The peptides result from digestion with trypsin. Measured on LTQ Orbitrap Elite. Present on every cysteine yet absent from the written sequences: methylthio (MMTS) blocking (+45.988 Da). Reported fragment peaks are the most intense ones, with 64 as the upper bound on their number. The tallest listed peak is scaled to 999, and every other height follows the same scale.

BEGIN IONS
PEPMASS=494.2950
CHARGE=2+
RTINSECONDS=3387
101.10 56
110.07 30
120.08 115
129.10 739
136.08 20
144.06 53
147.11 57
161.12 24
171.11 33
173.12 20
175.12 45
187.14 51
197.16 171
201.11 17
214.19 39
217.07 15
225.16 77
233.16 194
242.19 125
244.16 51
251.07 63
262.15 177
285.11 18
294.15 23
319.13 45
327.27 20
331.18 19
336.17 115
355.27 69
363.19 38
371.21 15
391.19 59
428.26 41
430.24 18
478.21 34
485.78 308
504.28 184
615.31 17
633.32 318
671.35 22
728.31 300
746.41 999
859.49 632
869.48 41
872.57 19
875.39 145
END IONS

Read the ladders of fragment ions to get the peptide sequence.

From precursor m/z 494.2950 and charge 2+, the neutral mass comes to 986.575 Da.

Reading the y ions from the C-terminus, with water plus a proton (19.018) as the start:
y1 175.12: +156.10 = R
y2 262.15: +87.03 = S
y3 391.19: +129.04 = E
y4 504.28: +113.09 = L/I
y5 633.32: +129.04 = E
y6 746.41: +113.09 = L/I
y7 859.49: +113.08 = L/I
End of the y ladder to MH+: 128.09 = K

b-ion ladder, read starting at the N-terminus, from a single proton (1.007):
b2 242.19: +241.18 = a gap that may be K + L/I (this step gives no order)
b3 355.27: +113.08 = L/I

Result: KLLELESR, 986.576 Da (calculated). These steps cannot tell L from I.

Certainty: 99%
Identified fragments: 175.12 -> y1; 214.19 -> a2; 225.16 -> b2-NH3; 242.19 -> b2; 262.15 -> y2; 327.27 -> a3; 355.27 -> b3; 391.19 -> y3; 485.78 -> precursor-NH3++; 504.28 -> y4; 615.31 -> y5-H2O; 633.32 -> y5; 746.41 -> y6; 859.49 -> y7